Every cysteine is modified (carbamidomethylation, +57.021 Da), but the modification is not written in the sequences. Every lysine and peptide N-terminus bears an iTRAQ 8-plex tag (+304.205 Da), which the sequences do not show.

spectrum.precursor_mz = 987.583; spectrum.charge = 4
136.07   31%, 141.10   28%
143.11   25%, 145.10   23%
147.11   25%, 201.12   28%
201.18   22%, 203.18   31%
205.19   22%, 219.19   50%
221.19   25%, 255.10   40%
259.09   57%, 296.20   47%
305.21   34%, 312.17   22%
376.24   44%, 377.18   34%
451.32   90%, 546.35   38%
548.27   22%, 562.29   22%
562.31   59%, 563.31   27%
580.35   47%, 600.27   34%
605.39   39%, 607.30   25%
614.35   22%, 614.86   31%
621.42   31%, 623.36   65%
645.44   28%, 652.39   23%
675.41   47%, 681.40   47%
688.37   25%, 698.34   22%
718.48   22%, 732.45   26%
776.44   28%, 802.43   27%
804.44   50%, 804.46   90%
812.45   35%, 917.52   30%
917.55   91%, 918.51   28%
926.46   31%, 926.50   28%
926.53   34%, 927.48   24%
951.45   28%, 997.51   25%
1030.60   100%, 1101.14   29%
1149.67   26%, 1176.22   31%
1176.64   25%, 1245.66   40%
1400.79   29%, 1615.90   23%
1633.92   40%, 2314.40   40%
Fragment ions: 451.32 -> y1 +K, 580.35 -> y2 +E, 681.40 -> y3 +T, 812.45 -> y4 +M, 926.50 -> y5 +N, 1400.79 -> y9, 1101.14 -> y14^2, 2314.40 -> y15 +L, 562.31 -> b3 +AAD, 675.41 -> b4 +I, 804.44 -> b5 +E, 917.52 -> b6 +I, 1030.60 -> b7 +I, 1633.92 -> b12, 1615.90 -> b12-H2O, 776.44 -> a5, 296.20 -> internal-PVV, 718.48 -> internal-LTAK, 136.07 -> Y immonium, 305.21 -> whole tag
Hits:
  AADIEIINTFQLLTAKPVVYLVNMTEK (prob. 0.99)
Matched intensity: 37%; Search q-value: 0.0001; Protein match: Obg-like ATPase 1 (Ahy_B04g069871, A0A444ZDX5); Protein's organism: Arachis hypogaea

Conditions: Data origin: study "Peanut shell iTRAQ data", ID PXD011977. Source species: Arachis hypogaea. Experimental condition: run type: fraction series; material: shell; extract: high-pH reversed-phase peptide fraction; itraq channels: mixed treatment conditions. The protein sample was treated with trypsin for digestion. Source instrument: TripleTOF 5600.